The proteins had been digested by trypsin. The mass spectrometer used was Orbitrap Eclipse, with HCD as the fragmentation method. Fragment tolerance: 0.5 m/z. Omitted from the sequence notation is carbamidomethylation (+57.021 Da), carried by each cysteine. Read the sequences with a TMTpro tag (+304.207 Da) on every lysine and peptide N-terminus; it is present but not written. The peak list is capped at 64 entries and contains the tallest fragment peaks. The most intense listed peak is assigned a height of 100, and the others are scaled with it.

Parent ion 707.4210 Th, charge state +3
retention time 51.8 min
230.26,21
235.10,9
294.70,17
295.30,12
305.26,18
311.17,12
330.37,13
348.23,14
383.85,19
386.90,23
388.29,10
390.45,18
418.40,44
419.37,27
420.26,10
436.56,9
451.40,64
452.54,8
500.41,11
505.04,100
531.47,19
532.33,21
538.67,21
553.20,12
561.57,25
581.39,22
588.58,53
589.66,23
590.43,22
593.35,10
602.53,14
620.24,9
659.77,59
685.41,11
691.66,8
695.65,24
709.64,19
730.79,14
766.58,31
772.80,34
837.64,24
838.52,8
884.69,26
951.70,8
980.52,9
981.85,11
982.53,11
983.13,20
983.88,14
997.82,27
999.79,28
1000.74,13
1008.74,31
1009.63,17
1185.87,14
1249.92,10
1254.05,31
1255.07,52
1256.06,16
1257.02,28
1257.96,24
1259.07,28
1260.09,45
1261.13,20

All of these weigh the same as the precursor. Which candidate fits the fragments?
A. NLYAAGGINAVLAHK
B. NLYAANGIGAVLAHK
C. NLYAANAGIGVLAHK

B, peptide NLYAANGIGAVLAHK.

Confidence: very high
Fragment assignments: 451.40 y1, 588.58 y2, 659.77 y3, 330.37 y3^2+, 772.80 y4, 386.90 y4^2+, 436.56 y5^2+, 999.79 y7, 500.41 y7^2+, 695.65 b3, 766.58 b4, 837.64 b5, 951.70 b6, 1008.74 b7, 505.04 b7^2+, 561.57 b8^2+, 1249.92 b10, 452.54 y1 isotope, 589.66 y2 isotope, 838.52 b5 isotope, 1000.74 y7 isotope, 1009.63 b7 isotope